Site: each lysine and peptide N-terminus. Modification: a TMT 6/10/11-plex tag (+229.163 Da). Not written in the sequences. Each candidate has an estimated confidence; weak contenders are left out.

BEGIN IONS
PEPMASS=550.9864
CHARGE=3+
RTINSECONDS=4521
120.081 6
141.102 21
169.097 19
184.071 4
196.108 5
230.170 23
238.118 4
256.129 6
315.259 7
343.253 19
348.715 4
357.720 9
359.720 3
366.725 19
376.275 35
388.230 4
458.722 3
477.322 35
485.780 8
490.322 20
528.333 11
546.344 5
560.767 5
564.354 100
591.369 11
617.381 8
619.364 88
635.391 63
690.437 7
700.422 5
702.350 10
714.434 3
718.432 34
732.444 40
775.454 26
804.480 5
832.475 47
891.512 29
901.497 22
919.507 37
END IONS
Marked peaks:
564.354: y3
619.364: b3
635.391: y4
832.475: b6
732.444: y5
919.507: b7
477.322: y2
376.275: y1
718.432: b4
891.512: a7
775.454: b5
230.170: tag ion
901.497: b7-H2O
141.102: int PA-CO
490.322: b2
366.725: y5(2+)
169.097: int PA
343.253: b1
591.369: a3
357.720: y5-H2O(2+)
617.381: y4-H2O
690.437: a4
315.259: a1
120.081: F immonium
256.129: int SPA
546.344: y3-H2O
700.422: b4-H2O
804.480: a6
238.118: int SPA-H2O
714.434: y5-H2O
Call: LFEVGGSPASTK
Certainty: confident
Modified residues: only the fixed ones; Formula: C69[13C]8H125N15[15N]2O22; Mass error: -1.2 ppm; Explained intensity: 93%; Bonds covered: 11 of 11; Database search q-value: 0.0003; Order not shown by the fragments: none

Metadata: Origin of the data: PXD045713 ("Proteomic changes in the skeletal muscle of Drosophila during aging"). Biological source: Drosophila melanogaster. Conditions of this sample: run type: fraction series; strain: w1118; material: thorax (skeletal muscle), male; mixed conditions: age 1 week and 8 weeks; fraction: 3. Enzymatic digestion was performed using trypsin. Peptides were fragmented with HCD and the spectra were recorded on Orbitrap Fusion.